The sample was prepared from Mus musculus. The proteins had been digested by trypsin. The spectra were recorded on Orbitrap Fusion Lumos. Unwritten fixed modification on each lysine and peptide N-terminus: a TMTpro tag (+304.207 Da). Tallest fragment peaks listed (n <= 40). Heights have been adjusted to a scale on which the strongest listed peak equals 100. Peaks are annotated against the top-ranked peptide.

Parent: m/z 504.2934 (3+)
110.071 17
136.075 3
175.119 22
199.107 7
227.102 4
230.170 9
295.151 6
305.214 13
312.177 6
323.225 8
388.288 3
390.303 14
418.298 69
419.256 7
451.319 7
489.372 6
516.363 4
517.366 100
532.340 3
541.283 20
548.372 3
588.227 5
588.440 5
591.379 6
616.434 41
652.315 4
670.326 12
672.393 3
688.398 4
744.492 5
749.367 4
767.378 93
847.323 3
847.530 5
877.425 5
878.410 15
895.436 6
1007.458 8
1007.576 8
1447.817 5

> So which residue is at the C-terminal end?
Arginine (R).

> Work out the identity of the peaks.
- 175.12: y1
- 312.18: y2
- 541.28: y4
- 670.33: y5
- 767.38: y6
- 895.44: y7
- 418.30: b1
- 517.37: b2
- 616.43: b3
- 744.49: b4
- 295.15: y2-NH3
- 652.32: y5-H2O
- 749.37: y6-H2O
- 877.43: y7-H2O
- 878.41: y7-NH3
- 390.30: a1
- 489.37: a2
- 588.44: a3
- 199.11: internal PE-CO
- 227.10: internal PE
- 110.07: imm. H
- 305.21: whole tag

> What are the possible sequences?
IVVQPETQHR, 99%

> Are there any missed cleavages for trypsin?
The peptide contains none.